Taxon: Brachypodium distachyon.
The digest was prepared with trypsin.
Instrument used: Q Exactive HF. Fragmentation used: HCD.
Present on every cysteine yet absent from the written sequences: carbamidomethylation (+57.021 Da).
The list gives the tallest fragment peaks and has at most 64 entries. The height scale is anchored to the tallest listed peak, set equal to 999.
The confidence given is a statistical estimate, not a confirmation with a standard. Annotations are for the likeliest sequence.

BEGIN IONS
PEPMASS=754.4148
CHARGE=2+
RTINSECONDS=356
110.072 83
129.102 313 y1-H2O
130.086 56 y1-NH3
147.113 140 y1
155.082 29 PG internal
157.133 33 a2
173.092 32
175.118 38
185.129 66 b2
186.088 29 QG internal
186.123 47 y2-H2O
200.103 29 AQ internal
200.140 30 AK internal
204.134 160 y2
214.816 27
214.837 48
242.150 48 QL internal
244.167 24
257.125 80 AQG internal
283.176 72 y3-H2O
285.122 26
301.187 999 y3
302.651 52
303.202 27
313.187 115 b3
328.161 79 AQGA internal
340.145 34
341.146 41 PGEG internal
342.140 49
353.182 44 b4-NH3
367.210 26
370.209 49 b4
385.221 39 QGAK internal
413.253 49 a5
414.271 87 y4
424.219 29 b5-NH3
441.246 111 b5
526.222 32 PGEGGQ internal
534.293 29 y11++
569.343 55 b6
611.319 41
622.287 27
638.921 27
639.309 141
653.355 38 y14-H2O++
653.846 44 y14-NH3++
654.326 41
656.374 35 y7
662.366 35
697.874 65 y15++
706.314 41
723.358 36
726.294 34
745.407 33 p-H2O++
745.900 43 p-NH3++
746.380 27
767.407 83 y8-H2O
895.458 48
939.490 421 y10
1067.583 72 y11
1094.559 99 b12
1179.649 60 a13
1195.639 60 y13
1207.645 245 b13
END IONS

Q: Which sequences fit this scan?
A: IAQGAKPGEGGQLPGK
Reliability: high, 99%

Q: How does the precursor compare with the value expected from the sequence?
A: The m/z calculates to 754.4150, so the error is -0.3 ppm.